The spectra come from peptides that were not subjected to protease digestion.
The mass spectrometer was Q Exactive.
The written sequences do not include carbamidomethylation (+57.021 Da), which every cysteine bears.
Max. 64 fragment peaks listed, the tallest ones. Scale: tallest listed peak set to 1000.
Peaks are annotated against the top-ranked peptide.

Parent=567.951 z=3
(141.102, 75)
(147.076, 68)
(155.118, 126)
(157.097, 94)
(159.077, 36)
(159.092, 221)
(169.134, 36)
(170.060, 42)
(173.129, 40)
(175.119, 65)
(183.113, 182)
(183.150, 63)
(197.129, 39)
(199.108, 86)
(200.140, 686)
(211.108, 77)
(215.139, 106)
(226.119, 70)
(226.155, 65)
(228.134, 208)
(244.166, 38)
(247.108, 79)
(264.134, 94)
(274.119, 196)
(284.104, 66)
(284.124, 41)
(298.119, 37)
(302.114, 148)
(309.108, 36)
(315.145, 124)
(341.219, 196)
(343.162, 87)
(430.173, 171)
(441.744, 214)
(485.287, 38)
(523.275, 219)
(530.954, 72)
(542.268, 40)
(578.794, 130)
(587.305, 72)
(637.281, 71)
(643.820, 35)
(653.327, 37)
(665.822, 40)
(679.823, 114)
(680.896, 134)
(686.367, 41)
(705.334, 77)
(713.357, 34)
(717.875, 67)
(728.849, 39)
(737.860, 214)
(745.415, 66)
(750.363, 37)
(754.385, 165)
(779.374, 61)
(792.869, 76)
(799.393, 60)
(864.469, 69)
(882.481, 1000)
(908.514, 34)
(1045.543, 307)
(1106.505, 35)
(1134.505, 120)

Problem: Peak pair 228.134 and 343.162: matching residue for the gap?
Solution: Peak-to-peak difference 115.028; matches aspartate (D), residue mass 115.027.

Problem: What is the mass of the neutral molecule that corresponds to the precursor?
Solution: The neutral mass is 1700.831 Da, from (m/z − 1.00728) × 3.

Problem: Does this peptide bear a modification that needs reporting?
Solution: None.

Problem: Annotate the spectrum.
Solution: 244.166 y2 | 341.219 y3 | 882.481 y9 | 441.744 y9^2 | 1045.543 y10 | 523.275 y10^2 | 587.305 y11^2 | 737.860 y13^2 | 228.134 b2 | 343.162 b3 | 226.155 y2-H2O | 864.469 y9-H2O | 578.794 y11-NH3^2 | 728.849 y13-H2O^2 | 211.108 b2-NH3 | 200.140 a2 | 274.119 internal DW-CO | 302.114 internal DW | 315.145 internal WQ | 430.173 internal DWQ | 542.268 internal PGSRGS | 159.092 W immonium

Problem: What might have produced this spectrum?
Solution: NLDWQYPGSRGSPPK
P(correct): 99%
Competing matches: -

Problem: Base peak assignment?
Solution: The peak at m/z 882.481 comes from y9, that is, the last 9 residues (PGSRGSPPK), charge 1+.